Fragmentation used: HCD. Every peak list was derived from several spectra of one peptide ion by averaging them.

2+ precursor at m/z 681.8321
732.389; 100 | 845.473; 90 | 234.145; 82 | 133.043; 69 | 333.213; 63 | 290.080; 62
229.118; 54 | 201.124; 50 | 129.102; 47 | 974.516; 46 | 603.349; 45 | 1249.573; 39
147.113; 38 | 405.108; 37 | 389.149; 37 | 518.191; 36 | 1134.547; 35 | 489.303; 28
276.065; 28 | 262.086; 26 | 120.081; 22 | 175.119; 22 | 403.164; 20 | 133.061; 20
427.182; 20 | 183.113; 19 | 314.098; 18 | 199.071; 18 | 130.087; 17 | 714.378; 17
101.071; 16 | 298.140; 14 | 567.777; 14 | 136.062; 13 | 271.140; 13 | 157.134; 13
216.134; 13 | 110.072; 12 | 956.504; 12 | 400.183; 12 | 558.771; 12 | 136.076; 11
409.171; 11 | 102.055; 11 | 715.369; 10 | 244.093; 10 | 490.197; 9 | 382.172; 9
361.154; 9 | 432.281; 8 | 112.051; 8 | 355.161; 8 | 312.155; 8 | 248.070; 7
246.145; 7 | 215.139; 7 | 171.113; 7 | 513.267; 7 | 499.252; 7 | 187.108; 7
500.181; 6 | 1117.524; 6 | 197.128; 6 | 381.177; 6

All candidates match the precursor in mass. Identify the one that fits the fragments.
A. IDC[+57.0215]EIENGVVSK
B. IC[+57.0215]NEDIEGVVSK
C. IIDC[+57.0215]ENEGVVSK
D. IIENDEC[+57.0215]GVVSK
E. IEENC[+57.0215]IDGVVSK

Result: A, IDC[+57.0215]EIENGVVSK. Matched b and y ions per candidate: 15 for A, 6 for B, 7 for C, 6 for D and 6 for E.

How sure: 0.99
Peak annotations: y7 at 732.389; y8 at 845.473; y2 at 234.145; immonium C(cam) at 133.043; y3 at 333.213; C[+57.0215]E internal at 290.080; b2 at 229.118; a2 at 201.124; y1-H2O at 129.102; y9 at 974.516; y6 at 603.349; y11 at 1249.573; y1 at 147.113; DC[+57.0215]E internal at 405.108; b3 at 389.149; b4 at 518.191; y10 at 1134.547; y5 at 489.303; DC[+57.0215] internal at 276.065; C[+57.0215]E-CO internal at 262.086; C[+57.0215]EI internal at 403.164; y1-NH3 at 130.087; y7-H2O at 714.378; y10^2 at 567.777; NGV internal at 271.140; y2-H2O at 216.134; y9-H2O at 956.504; ENGV internal at 400.183; y10-H2O^2 at 558.771; immonium E at 102.055; y7-NH3 at 715.369; EN internal at 244.093; a4 at 490.197; a3 at 361.154; y4 at 432.281; DC[+57.0215]-CO internal at 248.070; VS internal at 187.108; b4-H2O at 500.181; y10-NH3 at 1117.524